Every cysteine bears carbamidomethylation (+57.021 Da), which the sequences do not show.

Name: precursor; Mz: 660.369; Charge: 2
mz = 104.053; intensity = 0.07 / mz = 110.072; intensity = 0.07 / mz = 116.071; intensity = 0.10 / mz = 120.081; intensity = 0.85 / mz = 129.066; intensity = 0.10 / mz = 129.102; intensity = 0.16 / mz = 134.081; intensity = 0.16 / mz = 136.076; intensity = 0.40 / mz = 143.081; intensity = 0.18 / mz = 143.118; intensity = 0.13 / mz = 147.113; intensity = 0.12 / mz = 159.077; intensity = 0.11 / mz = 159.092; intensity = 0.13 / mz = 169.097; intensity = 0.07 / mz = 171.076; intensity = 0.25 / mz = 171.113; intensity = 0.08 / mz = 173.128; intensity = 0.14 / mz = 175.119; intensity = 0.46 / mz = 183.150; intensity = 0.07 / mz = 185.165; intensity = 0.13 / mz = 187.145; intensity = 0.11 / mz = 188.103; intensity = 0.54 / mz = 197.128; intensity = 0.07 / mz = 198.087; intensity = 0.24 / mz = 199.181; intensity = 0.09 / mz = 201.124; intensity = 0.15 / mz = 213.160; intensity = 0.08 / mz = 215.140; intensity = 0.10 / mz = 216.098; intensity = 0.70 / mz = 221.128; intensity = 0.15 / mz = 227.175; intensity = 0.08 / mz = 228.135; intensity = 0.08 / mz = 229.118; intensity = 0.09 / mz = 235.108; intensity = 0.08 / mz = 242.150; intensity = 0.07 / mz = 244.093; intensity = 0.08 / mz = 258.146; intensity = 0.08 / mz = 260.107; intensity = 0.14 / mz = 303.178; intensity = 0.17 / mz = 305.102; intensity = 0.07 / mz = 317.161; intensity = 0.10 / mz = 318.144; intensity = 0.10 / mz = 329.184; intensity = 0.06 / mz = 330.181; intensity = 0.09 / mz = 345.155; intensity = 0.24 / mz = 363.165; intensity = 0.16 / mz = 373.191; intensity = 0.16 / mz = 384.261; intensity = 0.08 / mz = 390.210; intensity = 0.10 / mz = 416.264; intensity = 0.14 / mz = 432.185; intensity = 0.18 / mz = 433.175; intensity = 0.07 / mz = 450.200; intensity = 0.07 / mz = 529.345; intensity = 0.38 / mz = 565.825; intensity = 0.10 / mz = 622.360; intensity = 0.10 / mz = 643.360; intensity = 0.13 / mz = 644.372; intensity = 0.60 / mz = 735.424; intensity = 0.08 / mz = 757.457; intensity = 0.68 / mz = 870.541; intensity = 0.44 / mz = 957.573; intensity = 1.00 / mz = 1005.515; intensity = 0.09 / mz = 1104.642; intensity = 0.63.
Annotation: y1 +R at 175.119, y2 +Q at 303.178, y3 +L at 416.264, y4 +L at 529.345, y5 +D at 644.372, y6 +I at 757.457, y7 +L at 870.541, y8 +S at 957.573, y9 +F at 1104.642, b2 +NT at 216.098, b3 +F at 363.165, b4 +S at 450.200, b2-H2O at 198.087, b3-H2O at 345.155, b4-H2O at 432.185, b4-NH3 at 433.175, a2 at 188.103, internal SL-CO at 173.128, internal LI-CO at 199.181, internal SL at 201.124, internal LI at 227.175, internal ID at 229.118, internal FS at 235.108, internal LQ at 242.150, F immonium at 120.081
Top hit: NTFSLIDLLQR
Est. probability: 99%
Next best: n/a
Modifications: none | Formula: C59H98N16O18 | Calculated monoisotopic mass: 1318.7245 Da | Protein: Nicotinate phosphoribosyltransferase (PSYICH_LOCUS2535, A0A9P0G5T0) | Taxon: Psylliodes chrysocephalus | Neutral mass: 1318.723 Da | Specificity: one end was not made by the enzyme

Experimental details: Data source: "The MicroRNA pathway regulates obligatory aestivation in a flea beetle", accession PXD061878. This one is from Psylliodes chrysocephalus. The sample: material: whole body, adult females (pool of 4). The protease used was trypsin. MS2 spectra: HCD, acquired on Q Exactive.